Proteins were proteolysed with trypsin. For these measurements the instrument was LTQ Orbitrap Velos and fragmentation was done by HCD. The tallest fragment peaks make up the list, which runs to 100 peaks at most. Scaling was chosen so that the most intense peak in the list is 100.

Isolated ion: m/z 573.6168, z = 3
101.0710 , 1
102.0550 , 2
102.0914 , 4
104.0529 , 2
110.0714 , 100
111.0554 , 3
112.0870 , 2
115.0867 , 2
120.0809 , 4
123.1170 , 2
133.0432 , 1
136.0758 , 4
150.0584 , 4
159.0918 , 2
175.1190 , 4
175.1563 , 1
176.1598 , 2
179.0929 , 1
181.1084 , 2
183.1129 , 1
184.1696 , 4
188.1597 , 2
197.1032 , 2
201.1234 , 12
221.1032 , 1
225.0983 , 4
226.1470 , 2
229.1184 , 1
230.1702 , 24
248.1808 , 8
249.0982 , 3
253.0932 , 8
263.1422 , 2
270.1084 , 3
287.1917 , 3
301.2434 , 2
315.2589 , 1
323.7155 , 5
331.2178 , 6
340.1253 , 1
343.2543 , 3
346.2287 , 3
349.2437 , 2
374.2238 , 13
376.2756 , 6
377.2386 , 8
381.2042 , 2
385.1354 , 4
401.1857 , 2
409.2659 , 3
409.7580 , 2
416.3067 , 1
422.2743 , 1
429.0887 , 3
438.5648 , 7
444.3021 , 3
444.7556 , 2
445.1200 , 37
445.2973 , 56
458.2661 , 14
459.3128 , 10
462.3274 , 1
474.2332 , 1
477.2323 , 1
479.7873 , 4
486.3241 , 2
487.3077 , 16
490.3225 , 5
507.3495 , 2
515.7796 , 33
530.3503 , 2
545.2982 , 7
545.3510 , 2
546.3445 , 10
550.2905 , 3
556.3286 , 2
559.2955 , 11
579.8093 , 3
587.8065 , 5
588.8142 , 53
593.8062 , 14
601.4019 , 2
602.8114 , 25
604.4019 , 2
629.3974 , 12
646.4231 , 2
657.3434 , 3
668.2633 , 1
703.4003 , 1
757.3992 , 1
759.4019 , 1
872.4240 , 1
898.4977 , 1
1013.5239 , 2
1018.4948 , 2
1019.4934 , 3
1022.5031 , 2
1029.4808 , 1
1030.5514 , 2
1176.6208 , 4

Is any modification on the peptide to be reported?
Yes, it bears a TMT 6/10/11-plex tag on the N-terminus.

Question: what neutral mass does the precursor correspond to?
From (m/z − 1.00728) × 3 we get 1717.829 Da.

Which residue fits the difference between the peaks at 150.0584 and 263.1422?
Measured gap 113.0838 versus residue mass 113.0841: a match to leucine or isoleucine (L/I).

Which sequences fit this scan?
[TMT6plex]-FLRPGDDSSHDLM
Estimated confidence: 99%
Close rivals: none

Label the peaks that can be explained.
150.0584 y1, 263.1422 y2, 377.2386 b1, 490.3225 b2, 646.4231 b3, 323.7155 b3^2, 458.2661 b6^2, 1030.5514 b7, 515.7796 b7^2, 559.2955 b8^2, 602.8114 b9^2, 629.3974 b3-17, 898.4977 b6-17, 1013.5239 b7-17, 550.2905 b8-18^2, 593.8062 b9-18^2, 349.2437 a1, 462.3274 a2, 270.1084 int. PGD, 340.1253 int. SHD, 385.1354 int. PGDD, 104.0529 imm M, 110.0714 imm H, 112.0870 imm R-17, 120.0809 imm F, 230.1702 intact tag

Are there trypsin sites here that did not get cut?
The peptide contains none.

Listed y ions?
y1 and y2.

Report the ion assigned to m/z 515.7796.
The ion observed at m/z 515.7796 is b7^2. It represents the first 7 residues (FLRPGDD), charge 2+.

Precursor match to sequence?
Calculation gives m/z 573.6172, hence an error of -0.6 ppm.